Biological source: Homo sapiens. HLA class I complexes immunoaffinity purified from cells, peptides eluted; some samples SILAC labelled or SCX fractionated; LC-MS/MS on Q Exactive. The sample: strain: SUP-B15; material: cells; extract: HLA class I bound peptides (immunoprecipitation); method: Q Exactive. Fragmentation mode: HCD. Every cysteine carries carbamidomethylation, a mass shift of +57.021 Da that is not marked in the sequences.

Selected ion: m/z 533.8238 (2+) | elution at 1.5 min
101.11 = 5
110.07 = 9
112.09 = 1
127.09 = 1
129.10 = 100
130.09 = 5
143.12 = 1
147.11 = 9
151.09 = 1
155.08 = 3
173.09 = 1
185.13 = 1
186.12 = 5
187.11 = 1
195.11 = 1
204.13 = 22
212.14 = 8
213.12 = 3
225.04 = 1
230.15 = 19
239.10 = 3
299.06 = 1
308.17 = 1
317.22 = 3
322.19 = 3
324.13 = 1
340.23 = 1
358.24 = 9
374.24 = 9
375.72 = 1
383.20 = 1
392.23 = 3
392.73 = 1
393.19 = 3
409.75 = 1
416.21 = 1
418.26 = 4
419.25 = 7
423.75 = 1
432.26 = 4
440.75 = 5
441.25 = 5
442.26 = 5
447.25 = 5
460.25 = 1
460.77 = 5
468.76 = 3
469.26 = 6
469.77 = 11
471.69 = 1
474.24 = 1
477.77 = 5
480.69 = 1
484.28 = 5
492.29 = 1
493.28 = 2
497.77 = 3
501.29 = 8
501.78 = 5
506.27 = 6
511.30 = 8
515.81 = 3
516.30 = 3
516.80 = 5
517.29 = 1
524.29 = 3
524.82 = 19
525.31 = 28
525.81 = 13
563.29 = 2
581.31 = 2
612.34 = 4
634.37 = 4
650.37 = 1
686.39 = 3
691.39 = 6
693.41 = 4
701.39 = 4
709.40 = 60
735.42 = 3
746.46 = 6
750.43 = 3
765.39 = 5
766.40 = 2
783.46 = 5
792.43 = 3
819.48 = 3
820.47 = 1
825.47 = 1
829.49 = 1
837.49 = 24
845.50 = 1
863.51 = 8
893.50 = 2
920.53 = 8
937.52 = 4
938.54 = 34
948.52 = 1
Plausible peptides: {"KTKPTHGIGK": 0.99}
PTMs: none | Calculated monoisotopic mass: 1065.6295 Da | Mass error: +3.3 ppm | Protein: Large ribosomal subunit protein mL48 (MRPL48, Q96GC5) | Position in protein: 49-58 | Neutral mass: 1065.633 Da | Residues whose order the peaks leave open: none
Peak identities: 147.11 (y1+), 204.13 (y2+), 317.22 (y3+), 374.24 (y4+), 511.30 (y5+), 612.34 (y6+), 709.40 (y7+), 837.49 (y8+), 419.25 (y8++), 938.54 (y9+), 469.77 (y9++), 230.15 (b2+), 358.24 (b3+), 693.41 (b6+), 750.43 (b7+), 375.72 (b7++), 863.51 (b8+), 432.26 (b8++), 920.53 (b9+), 460.77 (b9++), 129.10 (y1-H2O+), 130.09 (y1-NH3+), 186.12 (y2-H2O+), 187.11 (y2-NH3+), 691.39 (y7-H2O+), 819.48 (y8-H2O+), 820.47 (y8-NH3+), 212.14 (b2-H2O+), 213.12 (b2-NH3+), 340.23 (b3-H2O+), 845.50 (b8-H2O+), 423.75 (b8-NH3++), 101.11 (a1+), 524.82 (precursor-H2O++), 525.31 (precursor-NH3++), 308.17 (internal-HGI), 393.19 (internal-PTHG), 506.27 (internal-PTHGI), 563.29 (internal-PTHGIG), 110.07 (imm H)